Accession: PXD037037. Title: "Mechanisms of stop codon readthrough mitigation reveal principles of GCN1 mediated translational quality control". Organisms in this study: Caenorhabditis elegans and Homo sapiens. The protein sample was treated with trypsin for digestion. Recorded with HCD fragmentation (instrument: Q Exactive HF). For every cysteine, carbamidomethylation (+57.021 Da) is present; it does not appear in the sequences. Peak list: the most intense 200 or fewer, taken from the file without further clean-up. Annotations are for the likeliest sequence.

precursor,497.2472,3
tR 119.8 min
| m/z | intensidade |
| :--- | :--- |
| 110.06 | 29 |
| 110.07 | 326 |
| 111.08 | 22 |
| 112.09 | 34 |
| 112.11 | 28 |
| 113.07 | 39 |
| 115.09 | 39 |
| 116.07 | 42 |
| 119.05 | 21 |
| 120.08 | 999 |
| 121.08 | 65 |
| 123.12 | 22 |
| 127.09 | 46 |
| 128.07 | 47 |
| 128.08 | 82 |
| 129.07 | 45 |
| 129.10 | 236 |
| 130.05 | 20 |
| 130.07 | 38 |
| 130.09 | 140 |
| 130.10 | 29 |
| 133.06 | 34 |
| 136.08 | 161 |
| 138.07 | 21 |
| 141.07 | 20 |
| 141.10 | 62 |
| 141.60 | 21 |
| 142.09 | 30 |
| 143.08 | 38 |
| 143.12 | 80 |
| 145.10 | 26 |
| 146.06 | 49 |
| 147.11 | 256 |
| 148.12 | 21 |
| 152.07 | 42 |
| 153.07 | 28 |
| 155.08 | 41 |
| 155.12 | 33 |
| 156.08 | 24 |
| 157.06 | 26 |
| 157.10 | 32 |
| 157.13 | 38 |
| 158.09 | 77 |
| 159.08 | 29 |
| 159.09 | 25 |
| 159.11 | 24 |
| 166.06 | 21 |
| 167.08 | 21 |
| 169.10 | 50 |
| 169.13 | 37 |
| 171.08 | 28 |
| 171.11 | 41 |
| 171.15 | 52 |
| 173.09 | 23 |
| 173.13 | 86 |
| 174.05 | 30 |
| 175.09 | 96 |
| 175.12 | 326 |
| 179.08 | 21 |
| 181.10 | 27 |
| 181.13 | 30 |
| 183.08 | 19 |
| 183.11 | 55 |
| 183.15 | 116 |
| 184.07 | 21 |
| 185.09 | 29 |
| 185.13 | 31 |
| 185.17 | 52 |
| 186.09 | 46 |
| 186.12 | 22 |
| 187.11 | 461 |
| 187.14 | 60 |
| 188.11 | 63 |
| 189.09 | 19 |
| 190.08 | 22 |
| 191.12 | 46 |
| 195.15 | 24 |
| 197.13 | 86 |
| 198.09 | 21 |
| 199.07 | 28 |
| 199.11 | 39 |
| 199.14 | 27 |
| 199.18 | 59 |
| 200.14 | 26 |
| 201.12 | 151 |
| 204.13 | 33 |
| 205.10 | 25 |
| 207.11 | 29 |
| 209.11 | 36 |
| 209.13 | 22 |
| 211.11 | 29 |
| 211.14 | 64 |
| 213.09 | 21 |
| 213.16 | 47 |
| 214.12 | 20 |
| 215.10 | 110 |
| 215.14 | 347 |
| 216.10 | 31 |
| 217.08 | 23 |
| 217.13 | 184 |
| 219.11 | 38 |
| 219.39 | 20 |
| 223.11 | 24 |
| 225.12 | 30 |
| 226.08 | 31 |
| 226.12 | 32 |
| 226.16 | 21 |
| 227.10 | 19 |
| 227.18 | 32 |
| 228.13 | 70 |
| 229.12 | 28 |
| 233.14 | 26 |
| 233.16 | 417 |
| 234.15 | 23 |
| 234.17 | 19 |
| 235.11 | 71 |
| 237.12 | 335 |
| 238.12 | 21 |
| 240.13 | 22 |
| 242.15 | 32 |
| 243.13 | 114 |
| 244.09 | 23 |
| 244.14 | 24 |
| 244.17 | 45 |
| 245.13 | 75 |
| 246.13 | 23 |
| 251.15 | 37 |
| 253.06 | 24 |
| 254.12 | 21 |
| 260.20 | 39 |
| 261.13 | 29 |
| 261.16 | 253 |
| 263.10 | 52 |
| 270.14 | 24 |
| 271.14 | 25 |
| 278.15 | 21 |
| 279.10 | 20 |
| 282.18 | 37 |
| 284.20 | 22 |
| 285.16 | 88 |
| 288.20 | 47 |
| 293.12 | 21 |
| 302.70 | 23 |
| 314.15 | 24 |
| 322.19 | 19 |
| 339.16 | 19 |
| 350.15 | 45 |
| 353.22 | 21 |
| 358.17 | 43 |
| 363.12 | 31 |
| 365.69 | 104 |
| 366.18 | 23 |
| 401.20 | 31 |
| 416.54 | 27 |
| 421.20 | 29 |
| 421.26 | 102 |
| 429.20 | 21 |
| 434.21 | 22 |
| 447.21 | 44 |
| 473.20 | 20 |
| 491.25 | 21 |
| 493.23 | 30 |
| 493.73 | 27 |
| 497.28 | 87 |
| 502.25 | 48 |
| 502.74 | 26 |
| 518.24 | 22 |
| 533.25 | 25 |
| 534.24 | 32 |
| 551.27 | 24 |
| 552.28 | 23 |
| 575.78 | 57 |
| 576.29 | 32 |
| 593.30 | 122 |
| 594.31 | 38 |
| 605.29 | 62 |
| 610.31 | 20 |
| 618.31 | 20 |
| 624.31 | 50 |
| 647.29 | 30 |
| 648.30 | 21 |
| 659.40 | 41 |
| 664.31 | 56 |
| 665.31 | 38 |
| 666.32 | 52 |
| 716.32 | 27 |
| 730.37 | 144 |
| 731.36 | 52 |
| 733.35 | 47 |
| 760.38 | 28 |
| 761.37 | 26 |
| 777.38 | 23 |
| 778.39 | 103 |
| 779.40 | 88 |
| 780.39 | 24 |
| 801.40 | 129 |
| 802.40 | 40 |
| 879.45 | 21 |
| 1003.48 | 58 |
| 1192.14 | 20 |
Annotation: 175.12: y1 +R | 421.26: y3 +FV | 593.30: y5 +GD | 730.37: y6 +H | 365.69: y6^2+ | 801.40: y7 +A | 401.20: y7^2+ | 1003.48: y8 +W(+15.99) | 502.25: y8^2+ | 575.78: y9^2+ +F | 624.31: y10^2+ +P | 416.54: y10^3+ | 243.13: b2 +LE | 158.09: y1-NH3 | 493.23: y8-H2O^2+ | 225.12: b2-H2O | 215.14: a2 | 518.24: int PFW(+15.99)A | 110.07: imm. H | 112.09: imm. R-NH3 | 120.08: imm. F | 159.09: imm. W | 111.08: imm. H M+1 | 121.08: imm. F M+1 | 244.14: b2 M+1 | 366.18: y6^2+ M+1 | 493.73: y8-H2O^2+ M+1 | 594.31: y5 M+1
Suggested sequence: LEPFW(+15.99)AHGDFVR
Probability correct: 90%
Modifications: oxidation on W5
Formula: C71H96N18O18
Calculated mass: 1488.7150 Da
Bond coverage: 8 of 11
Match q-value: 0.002
Protein: Acetoacetyl-CoA synthetase (sur-5, Q21166)
Species: Caenorhabditis elegans
Precursor neutral mass: 1488.720 Da
Stretches of unproven order: L1-E2, G8-D9, F10-V11